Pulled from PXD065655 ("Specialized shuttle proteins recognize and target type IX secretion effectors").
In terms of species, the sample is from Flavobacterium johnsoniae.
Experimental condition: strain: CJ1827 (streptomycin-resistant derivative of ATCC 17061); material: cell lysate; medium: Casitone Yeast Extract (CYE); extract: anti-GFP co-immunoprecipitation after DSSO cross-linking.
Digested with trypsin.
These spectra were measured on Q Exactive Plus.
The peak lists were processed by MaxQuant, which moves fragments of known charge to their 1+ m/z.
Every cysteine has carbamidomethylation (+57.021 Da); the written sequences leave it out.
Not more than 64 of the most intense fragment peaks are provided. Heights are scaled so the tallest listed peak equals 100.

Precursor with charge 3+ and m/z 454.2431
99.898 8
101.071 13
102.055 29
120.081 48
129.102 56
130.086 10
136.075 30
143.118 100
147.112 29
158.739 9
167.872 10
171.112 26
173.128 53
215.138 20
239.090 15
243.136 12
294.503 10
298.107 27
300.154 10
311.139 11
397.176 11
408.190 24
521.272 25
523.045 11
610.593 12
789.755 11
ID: GLELAVEQIM(+15.99)NK
Assignment confidence: good, 90%
Modified residues: oxidation on M10 | Explained intensity: 52% | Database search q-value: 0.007 | From protein: TLP18.3, Psb32 and MOLO-1 founding protein of phosphatase (SAMN05444388_102212, A0A1M5IRN7) | Species: Flavobacterium johnsoniae | Measured neutral mass: 1359.707 Da | Stretches of unproven order: G1-L2, L4-Q8, M10-N11
Ion assignments: 143.118 is a2; 129.102 is y1-H2O; 102.055 is imm E; 147.112 is y1; 171.112 is b2; 521.272 is y4; 408.190 is y3; 101.071 is imm Q; 300.154 is b3; 130.086 is y1-NH3